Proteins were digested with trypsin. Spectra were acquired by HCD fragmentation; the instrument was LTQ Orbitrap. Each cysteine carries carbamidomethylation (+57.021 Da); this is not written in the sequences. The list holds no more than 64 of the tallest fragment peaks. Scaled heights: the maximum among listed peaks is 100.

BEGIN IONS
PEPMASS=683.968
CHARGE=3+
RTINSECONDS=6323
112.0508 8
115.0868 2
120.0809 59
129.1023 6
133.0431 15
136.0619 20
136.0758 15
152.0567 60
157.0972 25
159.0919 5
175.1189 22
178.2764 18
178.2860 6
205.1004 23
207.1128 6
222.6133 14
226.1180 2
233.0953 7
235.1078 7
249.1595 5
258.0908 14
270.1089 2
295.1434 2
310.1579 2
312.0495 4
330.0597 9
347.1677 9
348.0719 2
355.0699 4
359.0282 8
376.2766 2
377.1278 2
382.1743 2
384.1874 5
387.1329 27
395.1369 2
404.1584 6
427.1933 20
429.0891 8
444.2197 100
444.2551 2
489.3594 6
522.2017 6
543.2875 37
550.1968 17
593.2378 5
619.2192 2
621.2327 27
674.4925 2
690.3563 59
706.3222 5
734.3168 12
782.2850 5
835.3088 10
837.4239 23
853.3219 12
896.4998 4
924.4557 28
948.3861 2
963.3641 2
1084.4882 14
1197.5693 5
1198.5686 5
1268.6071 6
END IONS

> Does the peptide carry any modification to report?
No, nothing to report.

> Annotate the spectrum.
[(175.1189, "y1"), (347.1677, "y3"), (444.2197, "y4"), (222.6133, "y4^2"), (543.2875, "y5"), (690.3563, "y6"), (837.4239, "y7"), (924.4557, "y8"), (1084.4882, "y9"), (1197.5693, "y10"), (1268.6071, "y11"), (233.0953, "b2"), (619.2192, "b5"), (782.2850, "b6"), (853.3219, "b7"), (427.1933, "y4-17"), (835.3088, "b7-18"), (948.3861, "b8-18"), (205.1004, "a2"), (207.1128, "internal YA-28"), (235.1078, "internal YA"), (258.0908, "internal PC"), (270.1089, "internal PGD"), (295.1434, "internal FF"), (377.1278, "internal CSF-18"), (382.1743, "internal SFF"), (387.1329, "internal PCE"), (395.1369, "internal CSF"), (550.1968, "internal PCEY"), (621.2327, "internal PCEYA"), (734.3168, "internal PCEYAL"), (120.0809, "imm F"), (133.0431, "imm C(cam)"), (136.0758, "imm Y"), (1198.5686, "y10 iso1")]

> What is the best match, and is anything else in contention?
TMPCEYALCSFFVPGDR (very high)

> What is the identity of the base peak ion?
m/z 444.2197 corresponds to y4, i.e. the last 4 residues (PGDR), charge 1+.

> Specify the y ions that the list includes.
y1, y3, y4, y5, y6, y7, y8, y9, y10 and y11.